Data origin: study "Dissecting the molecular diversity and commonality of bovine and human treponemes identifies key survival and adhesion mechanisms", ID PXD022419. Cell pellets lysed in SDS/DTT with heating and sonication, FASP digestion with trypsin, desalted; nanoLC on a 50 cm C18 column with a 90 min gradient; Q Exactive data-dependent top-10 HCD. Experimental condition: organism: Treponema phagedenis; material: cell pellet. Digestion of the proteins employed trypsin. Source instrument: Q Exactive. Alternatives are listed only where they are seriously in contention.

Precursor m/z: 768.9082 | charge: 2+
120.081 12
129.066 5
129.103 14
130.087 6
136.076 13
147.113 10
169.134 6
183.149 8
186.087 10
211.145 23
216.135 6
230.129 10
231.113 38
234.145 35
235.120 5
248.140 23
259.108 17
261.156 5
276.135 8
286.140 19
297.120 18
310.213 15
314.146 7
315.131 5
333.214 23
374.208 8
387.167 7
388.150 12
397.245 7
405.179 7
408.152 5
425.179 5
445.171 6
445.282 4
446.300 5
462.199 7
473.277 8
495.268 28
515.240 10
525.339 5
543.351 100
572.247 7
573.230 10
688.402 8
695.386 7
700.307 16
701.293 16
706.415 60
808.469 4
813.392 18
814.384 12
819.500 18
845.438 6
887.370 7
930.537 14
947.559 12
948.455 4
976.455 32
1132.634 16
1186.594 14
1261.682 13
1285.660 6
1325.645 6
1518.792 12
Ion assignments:
147.113 y1 +K
234.145 y2 +S
333.214 y3 +V
446.300 y4 +L
543.351 y5 +P
706.415 y6 +Y
819.500 y7 +I
947.559 y8 +Q
1132.634 y10 +GQ
1261.682 y11 +E
276.135 b2 +QF
405.179 b3 +E
462.199 b4 +G
129.103 y1-H2O
130.087 y1-NH3
216.135 y2-H2O
525.339 y5-H2O
688.402 y6-H2O
930.537 y8-NH3
259.108 b2-NH3
387.167 b3-H2O
388.150 b3-NH3
445.171 b4-NH3
572.247 b5-H2O
573.230 b5-NH3
700.307 b6-H2O
701.293 b6-NH3
813.392 b7-H2O
976.455 b8-H2O
1186.594 b10-H2O
1285.660 b11-H2O
248.140 a2
183.149 int(PL-CO)
186.087 int(GQ)
211.145 int(PL)
297.120 int(EGQ-H2O)
310.213 int(PLV)
314.146 int(GQQ)
315.131 int(EGQ)
374.208 int(IYP)
397.245 int(PLVS)
473.277 int(YPLV)
120.081 imm. F
136.076 imm. Y
Suggested sequence: QFEGQQIYPLVSK 99%
Formula: C71H109N17O21
Theoretical neutral mass: 1535.7984 Da
Mass error: +2.2 ppm
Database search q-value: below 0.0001
From protein: ABC transporter permease (FUT82_07590, A0A0B7H0Z1)
Precursor neutral mass: 1535.802 Da